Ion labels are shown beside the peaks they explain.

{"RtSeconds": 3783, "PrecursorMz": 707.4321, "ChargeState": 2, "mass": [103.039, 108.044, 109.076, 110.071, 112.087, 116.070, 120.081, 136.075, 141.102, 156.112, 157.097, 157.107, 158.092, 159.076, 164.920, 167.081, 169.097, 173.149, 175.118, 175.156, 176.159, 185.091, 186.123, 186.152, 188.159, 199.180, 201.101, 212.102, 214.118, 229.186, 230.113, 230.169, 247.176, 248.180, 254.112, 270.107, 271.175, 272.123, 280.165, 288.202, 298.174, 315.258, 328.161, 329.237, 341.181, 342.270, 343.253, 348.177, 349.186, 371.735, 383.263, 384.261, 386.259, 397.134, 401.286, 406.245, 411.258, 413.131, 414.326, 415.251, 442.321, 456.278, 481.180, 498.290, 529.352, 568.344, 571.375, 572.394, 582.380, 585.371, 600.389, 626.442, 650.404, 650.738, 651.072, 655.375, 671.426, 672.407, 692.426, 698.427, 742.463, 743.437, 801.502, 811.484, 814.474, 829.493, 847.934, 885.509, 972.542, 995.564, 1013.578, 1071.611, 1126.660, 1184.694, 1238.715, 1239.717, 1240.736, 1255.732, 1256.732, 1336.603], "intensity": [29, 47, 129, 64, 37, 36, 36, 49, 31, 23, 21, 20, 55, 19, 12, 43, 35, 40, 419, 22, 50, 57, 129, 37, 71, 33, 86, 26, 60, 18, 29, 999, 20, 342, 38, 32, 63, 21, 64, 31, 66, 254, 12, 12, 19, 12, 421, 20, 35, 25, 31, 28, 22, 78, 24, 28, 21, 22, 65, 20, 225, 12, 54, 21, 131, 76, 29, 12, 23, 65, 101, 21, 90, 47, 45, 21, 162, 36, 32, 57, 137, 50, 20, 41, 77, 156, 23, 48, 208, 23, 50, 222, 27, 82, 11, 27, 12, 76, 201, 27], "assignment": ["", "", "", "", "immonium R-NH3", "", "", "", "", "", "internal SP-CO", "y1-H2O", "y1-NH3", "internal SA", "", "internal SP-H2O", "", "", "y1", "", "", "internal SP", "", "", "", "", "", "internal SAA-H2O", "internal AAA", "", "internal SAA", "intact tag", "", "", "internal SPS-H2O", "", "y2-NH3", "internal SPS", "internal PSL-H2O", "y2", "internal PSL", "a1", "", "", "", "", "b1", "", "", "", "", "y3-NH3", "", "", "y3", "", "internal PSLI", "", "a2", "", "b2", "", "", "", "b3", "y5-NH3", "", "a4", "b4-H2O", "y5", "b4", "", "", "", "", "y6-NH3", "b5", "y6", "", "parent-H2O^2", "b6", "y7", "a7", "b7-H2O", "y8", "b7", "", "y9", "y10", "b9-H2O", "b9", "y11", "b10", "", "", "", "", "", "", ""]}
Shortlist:
1) [+229.1629]-LVSAAASPSLIR 99%
PTMs: a TMT 6/10/11-plex tag on the N-terminus
Calculated mass: 1412.8554 Da
Error: -4.1 ppm
Matched intensity: 66%
Bond coverage: 10 of 11
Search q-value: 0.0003
Protein match: Lamina-associated polypeptide 2, isoforms alpha/zeta (Tmpo, Q61033)
Protein positions: 302-313
Taxon: Mus musculus

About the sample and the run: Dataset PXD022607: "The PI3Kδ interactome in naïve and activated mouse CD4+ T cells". This sample is of Mus musculus origin. Experimental condition: material: CD4+ T cell blasts; extract: streptavidin affinity purification; mixed: p110δ-AviTag vs control pull-down, unstimulated vs TCR-stimulated. Protease for the digest: trypsin. Instrument: Q Exactive Plus; fragmentation: HCD.